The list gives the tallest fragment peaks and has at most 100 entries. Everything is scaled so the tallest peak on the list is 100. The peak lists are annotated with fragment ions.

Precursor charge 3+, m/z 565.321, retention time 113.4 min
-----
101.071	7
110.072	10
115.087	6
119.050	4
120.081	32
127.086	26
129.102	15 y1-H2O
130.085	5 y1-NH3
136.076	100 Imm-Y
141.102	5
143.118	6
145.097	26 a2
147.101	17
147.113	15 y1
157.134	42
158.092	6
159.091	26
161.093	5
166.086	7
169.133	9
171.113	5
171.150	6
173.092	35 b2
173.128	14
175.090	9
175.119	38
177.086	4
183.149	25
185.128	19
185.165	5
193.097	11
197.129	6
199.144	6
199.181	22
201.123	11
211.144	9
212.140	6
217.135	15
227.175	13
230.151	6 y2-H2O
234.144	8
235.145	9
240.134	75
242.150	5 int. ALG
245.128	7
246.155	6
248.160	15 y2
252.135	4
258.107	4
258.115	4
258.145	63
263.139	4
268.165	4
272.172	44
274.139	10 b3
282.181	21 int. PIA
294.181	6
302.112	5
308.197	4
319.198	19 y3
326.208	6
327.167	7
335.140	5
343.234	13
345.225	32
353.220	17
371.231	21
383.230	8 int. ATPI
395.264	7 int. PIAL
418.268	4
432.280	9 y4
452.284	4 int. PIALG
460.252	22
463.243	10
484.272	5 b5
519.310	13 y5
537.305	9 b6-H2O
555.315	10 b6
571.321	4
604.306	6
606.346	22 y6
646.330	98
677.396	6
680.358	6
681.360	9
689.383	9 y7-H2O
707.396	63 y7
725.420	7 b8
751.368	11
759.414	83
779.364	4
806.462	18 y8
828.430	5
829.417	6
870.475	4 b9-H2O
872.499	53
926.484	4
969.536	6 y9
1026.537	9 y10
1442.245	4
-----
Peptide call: TATPIALGYVTSSIATK (prob. 0.90)
Elemental formula: C76H128N18O25 | Observed mass: 1692.941 Da | Peptide ends: one end was not made by the enzyme | Residues the ladder does not order: T1-A2, P4-I5

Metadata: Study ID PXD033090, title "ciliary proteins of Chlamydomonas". Sample source (organism): Chlamydomonas reinhardtii. Conditions of this sample: strain: 21gr (CC-1690, mt+); genotype: wild type; material: cilia. The digestion used trypsin. The peptide ions were fragmented by HCD; the mass spectrometer was Q Exactive HF.